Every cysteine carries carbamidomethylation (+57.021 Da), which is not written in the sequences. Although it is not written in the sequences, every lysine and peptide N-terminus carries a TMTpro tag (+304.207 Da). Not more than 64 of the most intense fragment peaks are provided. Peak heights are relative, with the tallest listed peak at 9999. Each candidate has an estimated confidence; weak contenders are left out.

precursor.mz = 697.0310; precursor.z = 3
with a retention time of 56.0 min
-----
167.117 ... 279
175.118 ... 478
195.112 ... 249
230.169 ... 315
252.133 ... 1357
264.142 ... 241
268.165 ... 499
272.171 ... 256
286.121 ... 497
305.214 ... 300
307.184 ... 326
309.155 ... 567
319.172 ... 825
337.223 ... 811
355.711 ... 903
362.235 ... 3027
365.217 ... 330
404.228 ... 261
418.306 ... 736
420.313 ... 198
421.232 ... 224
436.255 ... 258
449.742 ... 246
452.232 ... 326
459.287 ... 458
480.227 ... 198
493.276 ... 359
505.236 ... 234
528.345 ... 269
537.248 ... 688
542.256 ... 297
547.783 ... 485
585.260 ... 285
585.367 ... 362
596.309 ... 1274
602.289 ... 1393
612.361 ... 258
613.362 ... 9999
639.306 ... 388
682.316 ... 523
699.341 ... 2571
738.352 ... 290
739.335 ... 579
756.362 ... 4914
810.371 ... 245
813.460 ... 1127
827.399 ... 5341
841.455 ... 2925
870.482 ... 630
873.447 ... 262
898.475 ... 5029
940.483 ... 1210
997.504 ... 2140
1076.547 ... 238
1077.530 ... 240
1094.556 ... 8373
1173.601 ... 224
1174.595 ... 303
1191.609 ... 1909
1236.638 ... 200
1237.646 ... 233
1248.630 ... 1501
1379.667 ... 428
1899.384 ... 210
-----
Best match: GPPGPMGPPGLAGPPGESGR
ID confidence: 99%
Close rivals: none
Mods: only the fixed ones | Calculated monoisotopic mass: 2088.0747 Da | Bond coverage: 16 of 19 | Protein match: Collagen alpha-1(I) chain (COL1A1, P02452) | Protein's organism: Homo sapiens | Measured neutral mass: 2088.071 Da
Peak labels: [(175.12, "y1 +R"), (319.17, "y3 +SG"), (505.24, "y5 +GE"), (602.29, "y6 +P"), (699.34, "y7 +P"), (756.36, "y8 +G"), (827.40, "y9 +A"), (940.48, "y10 +L"), (997.50, "y11 +G"), (1094.56, "y12 +P"), (547.78, "y12++"), (1191.61, "y13 +P"), (596.31, "y13++"), (1248.63, "y14 +G"), (1379.67, "y15 +M"), (362.24, "b1 +G"), (459.29, "b2 +P"), (613.36, "b4 +PG"), (841.46, "b6 +PM"), (898.48, "b7 +G"), (585.26, "y6-NH3"), (682.32, "y7-NH3"), (738.35, "y8-H2O"), (739.34, "y8-NH3"), (810.37, "y9-NH3"), (1076.55, "y12-H2O"), (1077.53, "y12-NH3"), (1173.60, "y13-H2O"), (528.35, "a3"), (585.37, "a4"), (813.46, "a6"), (870.48, "a7"), (167.12, "PP-CO internal"), (195.11, "PP internal"), (252.13, "PPG internal"), (268.17, "PGL internal"), (286.12, "GPM internal"), (309.16, "GPPG internal"), (365.22, "PPGL internal"), (436.26, "PPGLA internal"), (480.23, "PPGPM internal"), (493.28, "PPGLAG internal"), (537.25, "PPGPMG internal"), (305.21, "intact tag"), (1174.60, "y13-H2O 13C")]

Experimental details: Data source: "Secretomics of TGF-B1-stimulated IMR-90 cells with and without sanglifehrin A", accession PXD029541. Sample: Homo sapiens. Recorded for this sample: strain: IMR-90; material: lung fibroblast culture supernatant (secretome); method: TMT multiplexed, Orbitrap Fusion Lumos; extract: tryptic peptides. The enzyme used for digestion was trypsin.